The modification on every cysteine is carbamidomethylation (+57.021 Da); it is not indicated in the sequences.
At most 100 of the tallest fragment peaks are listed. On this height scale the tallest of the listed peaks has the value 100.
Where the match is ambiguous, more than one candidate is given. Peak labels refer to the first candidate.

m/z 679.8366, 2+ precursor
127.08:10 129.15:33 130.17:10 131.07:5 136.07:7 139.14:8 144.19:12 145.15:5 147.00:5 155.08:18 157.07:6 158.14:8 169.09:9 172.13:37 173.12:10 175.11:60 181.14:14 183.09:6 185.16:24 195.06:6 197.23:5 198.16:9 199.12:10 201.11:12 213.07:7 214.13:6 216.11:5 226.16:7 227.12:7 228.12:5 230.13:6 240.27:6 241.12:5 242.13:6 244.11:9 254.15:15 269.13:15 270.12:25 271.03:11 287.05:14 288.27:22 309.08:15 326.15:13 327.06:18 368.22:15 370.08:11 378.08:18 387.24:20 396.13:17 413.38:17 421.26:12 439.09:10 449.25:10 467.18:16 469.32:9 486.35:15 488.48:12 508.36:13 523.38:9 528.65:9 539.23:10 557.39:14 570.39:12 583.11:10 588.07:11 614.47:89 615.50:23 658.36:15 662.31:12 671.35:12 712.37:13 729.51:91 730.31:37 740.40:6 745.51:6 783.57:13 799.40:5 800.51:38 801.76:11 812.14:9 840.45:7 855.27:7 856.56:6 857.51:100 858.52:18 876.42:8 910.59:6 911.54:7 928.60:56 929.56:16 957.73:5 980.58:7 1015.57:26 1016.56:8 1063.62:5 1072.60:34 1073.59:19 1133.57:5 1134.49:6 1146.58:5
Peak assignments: 175.11 [y1 +R]; 288.27 [y2 +L]; 387.24 [y3 +V]; 486.35 [y4 +V]; 557.39 [y5 +A]; 614.47 [y6 +G]; 729.51 [y7 +N[+0.9840]]; 800.51 [y8 +A]; 857.51 [y9 +G]; 928.60 [y10 +A]; 1015.57 [y11 +S]; 508.36 [y11++]; 1072.60 [y12 +G]; 172.13 [b2 +NG]; 287.05 [b3 +D]; 157.07 [y1-H2O]; 158.14 [y1-NH3]; 469.32 [y4-NH3]; 840.45 [y9-NH3]; 910.59 [y10-H2O]; 911.54 [y10-NH3]; 155.08 [b2-NH3]; 269.13 [b3-H2O]; 270.12 [b3-NH3]; 326.15 [b4-H2O]; 327.06 [b4-NH3]; 855.27 [b11-H2O]; 144.19 [a2]; 615.50 [y6 13C]; 858.52 [y9 13C]; 929.56 [y10 13C]; 1016.56 [y11 13C]; 1073.59 [y12 13C]
Sequences that fit:
* NGDGSAGAN[+0.9840]GAVVLR: 98%
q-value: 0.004 | Taxon: Mycolicibacterium smegmatis | Order not fixed by the main ion series: N1-G2

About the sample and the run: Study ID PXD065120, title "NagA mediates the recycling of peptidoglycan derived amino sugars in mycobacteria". The sample material stems from Mycolicibacterium smegmatis. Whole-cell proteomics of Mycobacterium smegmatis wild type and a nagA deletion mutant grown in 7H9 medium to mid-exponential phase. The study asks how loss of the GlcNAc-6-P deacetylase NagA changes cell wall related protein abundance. The sample: material: whole cells; medium: Middlebrook 7H9; time: mid-exponential phase (OD600 0.8); genotype: wild type. Proteins were proteolysed with trypsin. Tandem mass spectra were obtained on Orbitrap Fusion. Fragment masses are of low resolution, good to about 0.5 m/z.